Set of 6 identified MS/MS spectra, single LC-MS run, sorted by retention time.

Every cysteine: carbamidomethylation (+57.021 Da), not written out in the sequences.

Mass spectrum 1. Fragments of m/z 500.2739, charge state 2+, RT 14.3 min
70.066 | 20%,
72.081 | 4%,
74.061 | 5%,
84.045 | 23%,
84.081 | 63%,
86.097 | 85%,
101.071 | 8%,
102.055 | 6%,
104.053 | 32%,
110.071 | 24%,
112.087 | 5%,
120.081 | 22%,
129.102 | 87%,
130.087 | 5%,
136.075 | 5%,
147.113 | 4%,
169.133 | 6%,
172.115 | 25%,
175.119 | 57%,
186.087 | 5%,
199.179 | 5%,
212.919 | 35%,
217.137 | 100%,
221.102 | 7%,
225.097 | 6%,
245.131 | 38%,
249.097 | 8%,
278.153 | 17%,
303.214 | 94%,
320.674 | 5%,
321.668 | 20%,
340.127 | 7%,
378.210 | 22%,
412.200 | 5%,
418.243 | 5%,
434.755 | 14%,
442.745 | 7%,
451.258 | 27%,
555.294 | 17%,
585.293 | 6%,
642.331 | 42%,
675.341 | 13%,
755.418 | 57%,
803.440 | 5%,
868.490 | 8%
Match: MLLSHDKR (0.99)
Mods: none
Chemical formula: C42H74N14O12S
Monoisotopic mass: 998.5331 Da
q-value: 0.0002
Order not fixed by the main ion series: none
Fragment matches: K-NH3 immonium 84.081, L/I immonium 86.097, M immonium 104.053, H immonium 110.071, R-NH3 immonium 112.087, y1 175.119, a2 217.137, int SH 225.097, b2 245.131, y4++ 278.153, y2 303.214, y5++ 321.668, int SHD 340.127, y6++ 378.210, y3 418.243, y7++ 434.755, y4 555.294, y5 642.331, y6 755.418, y7 868.490

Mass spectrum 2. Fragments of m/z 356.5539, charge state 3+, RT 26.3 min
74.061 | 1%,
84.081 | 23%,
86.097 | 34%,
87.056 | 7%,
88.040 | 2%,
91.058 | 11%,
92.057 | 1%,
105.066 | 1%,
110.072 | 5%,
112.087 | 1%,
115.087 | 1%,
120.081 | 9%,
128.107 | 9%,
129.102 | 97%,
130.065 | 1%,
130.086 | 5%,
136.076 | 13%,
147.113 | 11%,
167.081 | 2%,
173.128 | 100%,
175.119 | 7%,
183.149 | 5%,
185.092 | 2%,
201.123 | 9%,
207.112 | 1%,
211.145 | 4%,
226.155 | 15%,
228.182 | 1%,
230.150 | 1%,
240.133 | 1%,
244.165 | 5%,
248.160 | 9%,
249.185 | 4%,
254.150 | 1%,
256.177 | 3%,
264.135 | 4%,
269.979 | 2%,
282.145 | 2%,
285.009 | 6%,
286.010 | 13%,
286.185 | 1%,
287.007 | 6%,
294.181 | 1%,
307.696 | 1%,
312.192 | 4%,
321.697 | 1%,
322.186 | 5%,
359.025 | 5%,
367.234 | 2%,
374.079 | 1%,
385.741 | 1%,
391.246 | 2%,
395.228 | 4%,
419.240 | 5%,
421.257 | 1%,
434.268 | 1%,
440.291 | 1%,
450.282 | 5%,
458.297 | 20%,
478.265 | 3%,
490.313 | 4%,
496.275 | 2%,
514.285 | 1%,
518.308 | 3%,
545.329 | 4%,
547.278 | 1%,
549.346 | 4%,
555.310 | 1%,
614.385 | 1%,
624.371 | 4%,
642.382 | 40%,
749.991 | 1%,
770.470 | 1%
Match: SIPKPSPITK (0.99)
Mods: none
Chemical formula: C49H86N12O14
Monoisotopic mass: 1066.6386 Da
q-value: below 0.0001
Order not fixed by the main ion series: S1-I2, P7-I8
Fragment matches: y1++ 74.061, K-NH3 immonium 84.081, L/I immonium 86.097, y1-H2O 129.102, y1-NH3 130.086, y1 147.113, int PS-H2O 167.081, a2 173.128, int IP-CO 183.149, int PS 185.092, b2 201.123, int IP 211.145, int PK 226.155, y2-H2O 230.150, y2 248.160, int PSP-H2O 264.135, int PSP 282.145, int PIT-H2O 294.181, int PIT 312.192, y6++ 321.697, y7++ 385.741, int PSPI 395.228, y8++ 434.268, y4-H2O 440.291, y4 458.297, int PSPIT 496.275, y5 545.329, y6-H2O 624.371, y6 642.382, y7 770.470

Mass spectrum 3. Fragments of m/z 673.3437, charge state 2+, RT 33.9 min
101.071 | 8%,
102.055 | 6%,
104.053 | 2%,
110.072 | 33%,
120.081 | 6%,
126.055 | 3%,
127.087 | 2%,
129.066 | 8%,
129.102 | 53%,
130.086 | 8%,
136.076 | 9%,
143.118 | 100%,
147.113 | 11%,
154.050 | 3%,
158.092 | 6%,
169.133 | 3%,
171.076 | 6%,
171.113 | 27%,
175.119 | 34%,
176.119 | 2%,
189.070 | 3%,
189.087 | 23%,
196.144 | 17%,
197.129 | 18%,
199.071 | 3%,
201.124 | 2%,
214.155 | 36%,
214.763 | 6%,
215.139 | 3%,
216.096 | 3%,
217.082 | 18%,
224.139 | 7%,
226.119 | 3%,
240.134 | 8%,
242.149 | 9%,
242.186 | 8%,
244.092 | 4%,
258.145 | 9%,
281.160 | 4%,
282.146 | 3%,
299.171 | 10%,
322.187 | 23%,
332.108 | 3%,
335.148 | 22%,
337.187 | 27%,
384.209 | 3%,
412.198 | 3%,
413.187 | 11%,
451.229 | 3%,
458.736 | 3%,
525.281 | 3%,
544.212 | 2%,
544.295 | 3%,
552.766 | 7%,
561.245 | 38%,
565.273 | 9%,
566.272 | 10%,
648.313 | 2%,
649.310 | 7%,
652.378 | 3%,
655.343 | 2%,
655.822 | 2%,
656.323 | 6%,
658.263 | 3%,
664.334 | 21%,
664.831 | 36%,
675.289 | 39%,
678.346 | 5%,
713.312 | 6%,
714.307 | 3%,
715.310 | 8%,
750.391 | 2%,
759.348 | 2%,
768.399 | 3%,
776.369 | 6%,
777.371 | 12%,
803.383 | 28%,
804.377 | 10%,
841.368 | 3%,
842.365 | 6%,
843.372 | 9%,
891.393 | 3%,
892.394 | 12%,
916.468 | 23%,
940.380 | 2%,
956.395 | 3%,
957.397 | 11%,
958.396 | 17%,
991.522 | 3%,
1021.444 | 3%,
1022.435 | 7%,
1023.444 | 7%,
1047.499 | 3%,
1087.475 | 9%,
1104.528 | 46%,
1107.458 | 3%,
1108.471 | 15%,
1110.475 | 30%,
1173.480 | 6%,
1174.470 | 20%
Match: QIGMLKNPECR (0.90)
Mods: only the fixed ones
Chemical formula: C55H96N18O17S2
Monoisotopic mass: 1344.6642 Da
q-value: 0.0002
Order not fixed by the main ion series: Q1-I2, P8-E9
Fragment matches: a1 101.071, E immonium 102.055, M immonium 104.053, y1-NH3 158.092, y1 175.119, a2 214.155, b2-H2O 224.139, b2 242.149, b3-H2O 281.160, b3-NH3 282.146, b3 299.171, y2 335.148, b4-H2O 412.198, b4-NH3 413.187, y7++ 458.736, b5-H2O 525.281, y4-NH3 544.212, y9++ 552.766, y4 561.245, y5-NH3 658.263, prec-H2O++ 664.334, prec-NH3++ 664.831, y5 675.289, b7-NH3 768.399, y6 803.383, y7 916.468, y8 1047.499, y9 1104.528

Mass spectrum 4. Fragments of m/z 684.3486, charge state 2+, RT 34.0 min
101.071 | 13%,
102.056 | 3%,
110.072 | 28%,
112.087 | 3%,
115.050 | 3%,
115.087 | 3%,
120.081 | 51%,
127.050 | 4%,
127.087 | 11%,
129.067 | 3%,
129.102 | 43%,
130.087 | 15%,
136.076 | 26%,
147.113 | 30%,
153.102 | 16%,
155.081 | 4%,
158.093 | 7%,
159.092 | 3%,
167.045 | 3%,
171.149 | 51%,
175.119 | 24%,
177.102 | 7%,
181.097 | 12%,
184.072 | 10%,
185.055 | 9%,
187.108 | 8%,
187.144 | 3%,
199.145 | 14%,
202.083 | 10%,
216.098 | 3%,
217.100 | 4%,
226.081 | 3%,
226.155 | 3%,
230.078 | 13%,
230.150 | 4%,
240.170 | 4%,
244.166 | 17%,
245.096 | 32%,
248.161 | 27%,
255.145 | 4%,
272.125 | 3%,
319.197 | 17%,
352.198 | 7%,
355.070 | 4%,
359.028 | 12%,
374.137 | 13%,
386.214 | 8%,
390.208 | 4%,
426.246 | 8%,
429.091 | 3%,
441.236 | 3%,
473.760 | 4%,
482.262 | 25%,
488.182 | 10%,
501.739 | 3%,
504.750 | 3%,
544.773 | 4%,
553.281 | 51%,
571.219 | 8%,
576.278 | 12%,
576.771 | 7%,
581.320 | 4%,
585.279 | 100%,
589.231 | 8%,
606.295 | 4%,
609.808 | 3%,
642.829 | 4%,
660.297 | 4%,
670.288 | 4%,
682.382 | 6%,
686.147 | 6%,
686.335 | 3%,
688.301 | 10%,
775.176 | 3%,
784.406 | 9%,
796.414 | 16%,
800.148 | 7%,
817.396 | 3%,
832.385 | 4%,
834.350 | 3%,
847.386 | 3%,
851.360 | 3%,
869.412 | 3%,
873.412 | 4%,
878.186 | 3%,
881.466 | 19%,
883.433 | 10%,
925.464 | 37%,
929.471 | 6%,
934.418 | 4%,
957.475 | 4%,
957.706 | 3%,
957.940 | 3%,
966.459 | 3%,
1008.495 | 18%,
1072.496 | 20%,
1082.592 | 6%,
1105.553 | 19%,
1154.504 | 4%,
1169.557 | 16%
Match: VVPM[+15.9949]ENTVYATK (0.99)
Mods: oxidation on M4
Chemical formula: C60H98N14O20S
Monoisotopic mass: 1366.6803 Da
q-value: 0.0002
Order not fixed by the main ion series: T7-V8
Fragment matches: E immonium 102.056, y1-H2O 129.102, y1-NH3 130.087, Y immonium 136.076, y1 147.113, a2 171.149, b2 199.145, y2-H2O 230.150, y2 248.161, y3 319.197, int PM[+15.9949]E 374.137, y4 482.262, int PM[+15.9949]EN 488.182, y10-CH4SO++ 553.281, y10-H2O++ 576.278, y10-NH3++ 576.771, y10++ 585.279, int PM[+15.9949]ENT 589.231, y6 682.382, int PM[+15.9949]ENTV 688.301, y7 796.414, b8-NH3 869.412, y8 925.464, y9-CH4SO 1008.495, y9 1072.496, y10-CH4SO 1105.553, y10 1169.557

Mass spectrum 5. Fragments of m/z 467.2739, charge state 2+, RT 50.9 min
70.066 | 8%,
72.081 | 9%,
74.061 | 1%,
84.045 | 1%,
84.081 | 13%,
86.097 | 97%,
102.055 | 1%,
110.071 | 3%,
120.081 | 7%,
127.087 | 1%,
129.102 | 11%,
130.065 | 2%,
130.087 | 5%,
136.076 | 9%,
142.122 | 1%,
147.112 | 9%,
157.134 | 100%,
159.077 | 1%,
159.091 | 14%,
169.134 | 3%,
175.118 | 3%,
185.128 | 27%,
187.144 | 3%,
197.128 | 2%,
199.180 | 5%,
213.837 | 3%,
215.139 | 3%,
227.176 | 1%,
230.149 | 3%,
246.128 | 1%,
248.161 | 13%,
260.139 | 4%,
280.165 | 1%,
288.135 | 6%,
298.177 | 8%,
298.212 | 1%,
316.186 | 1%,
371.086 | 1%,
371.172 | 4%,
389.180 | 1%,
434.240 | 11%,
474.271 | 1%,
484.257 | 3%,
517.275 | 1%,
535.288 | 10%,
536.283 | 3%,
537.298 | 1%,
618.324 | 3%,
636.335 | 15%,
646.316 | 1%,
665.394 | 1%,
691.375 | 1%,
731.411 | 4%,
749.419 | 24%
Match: AILTTWTK (0.99)
Mods: none
Chemical formula: C44H72N10O12
Monoisotopic mass: 932.5331 Da
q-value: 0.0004
Order not fixed by the main ion series: A1-I2
Fragment matches: T immonium 74.061, K-NH3 immonium 84.081, L/I immonium 86.097, y1-H2O 129.102, y1-NH3 130.087, y1 147.112, a2 157.134, W immonium 159.091, b2 185.128, int LT-CO 187.144, int LT-H2O 197.128, int IL-CO 199.180, int LT 215.139, int IL 227.176, y2-H2O 230.149, y2 248.161, int TW-CO 260.139, int TW 288.135, int LTT-H2O 298.177, b3 298.212, int LTT 316.186, int TTW-H2O 371.172, int TTW 389.180, y3 434.240, y4-H2O 517.275, y4 535.288, y5-H2O 618.324, y5 636.335, y6-H2O 731.411, y6 749.419

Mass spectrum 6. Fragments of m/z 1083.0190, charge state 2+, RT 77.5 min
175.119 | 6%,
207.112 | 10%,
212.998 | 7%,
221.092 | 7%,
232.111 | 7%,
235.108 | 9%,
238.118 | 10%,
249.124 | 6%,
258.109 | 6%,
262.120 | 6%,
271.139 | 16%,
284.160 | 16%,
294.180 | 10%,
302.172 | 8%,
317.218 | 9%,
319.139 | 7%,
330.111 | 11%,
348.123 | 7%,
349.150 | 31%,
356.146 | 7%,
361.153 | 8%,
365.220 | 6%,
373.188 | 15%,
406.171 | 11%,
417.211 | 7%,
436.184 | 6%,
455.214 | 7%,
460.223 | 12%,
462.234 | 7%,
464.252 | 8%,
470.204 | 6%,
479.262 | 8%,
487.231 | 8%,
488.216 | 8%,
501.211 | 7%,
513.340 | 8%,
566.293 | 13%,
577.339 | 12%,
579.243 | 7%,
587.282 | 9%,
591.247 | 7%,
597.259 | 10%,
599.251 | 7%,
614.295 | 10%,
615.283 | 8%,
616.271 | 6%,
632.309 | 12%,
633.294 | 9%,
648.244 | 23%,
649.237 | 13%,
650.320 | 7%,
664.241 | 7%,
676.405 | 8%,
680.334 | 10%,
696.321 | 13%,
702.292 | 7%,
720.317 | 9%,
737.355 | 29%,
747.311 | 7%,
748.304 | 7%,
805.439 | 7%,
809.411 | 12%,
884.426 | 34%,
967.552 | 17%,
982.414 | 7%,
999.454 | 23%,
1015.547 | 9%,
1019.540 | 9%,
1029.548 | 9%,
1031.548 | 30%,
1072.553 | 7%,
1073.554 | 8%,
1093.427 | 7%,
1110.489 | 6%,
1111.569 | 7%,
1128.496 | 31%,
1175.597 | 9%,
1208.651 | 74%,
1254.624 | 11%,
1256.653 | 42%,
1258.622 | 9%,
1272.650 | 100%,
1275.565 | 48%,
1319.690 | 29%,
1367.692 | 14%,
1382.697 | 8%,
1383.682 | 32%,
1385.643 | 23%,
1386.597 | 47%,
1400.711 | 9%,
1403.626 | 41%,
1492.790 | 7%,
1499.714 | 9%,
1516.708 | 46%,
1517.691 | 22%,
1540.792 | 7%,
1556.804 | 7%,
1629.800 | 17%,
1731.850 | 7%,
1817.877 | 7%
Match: EMSFNGVQPGSPEEVLM[+15.9949]GLK (0.99)
Mods: oxidation on M17
Chemical formula: C93H149N23O32S2
Monoisotopic mass: 2164.0180 Da
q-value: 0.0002
Order not fixed by the main ion series: E1-S3, F4-N5, G6-V7, G10-S11, P12-E13, G18-K20
Fragment matches: int NGV 271.139, y3 317.218, int FNG 319.139, b3-H2O 330.111, b3 348.123, int SFN 349.150, int PEE 356.146, int SFNG 406.171, int PEEV 455.214, y4 464.252, y5-CH4SO 513.340, y5 577.339, b6-H2O 648.244, b6-NH3 649.237, y6 676.405, b7-H2O 747.311, b7-NH3 748.304, y7 805.439, y9-CH4SO 967.552, y9 1031.548, y11 1175.597, y12-CH4SO 1208.651, y12-H2O 1254.624, y12 1272.650, y13-H2O 1382.697, y13-NH3 1383.682, y13 1400.711, y15 1556.804

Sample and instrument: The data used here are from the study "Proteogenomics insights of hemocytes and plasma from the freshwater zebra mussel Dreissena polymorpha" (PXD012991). This one is from Dreissena polymorpha. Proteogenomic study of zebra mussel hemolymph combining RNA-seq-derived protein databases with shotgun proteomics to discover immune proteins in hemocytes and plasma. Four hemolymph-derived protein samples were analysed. Digestion was done with trypsin. Spectra were acquired on Q Exactive.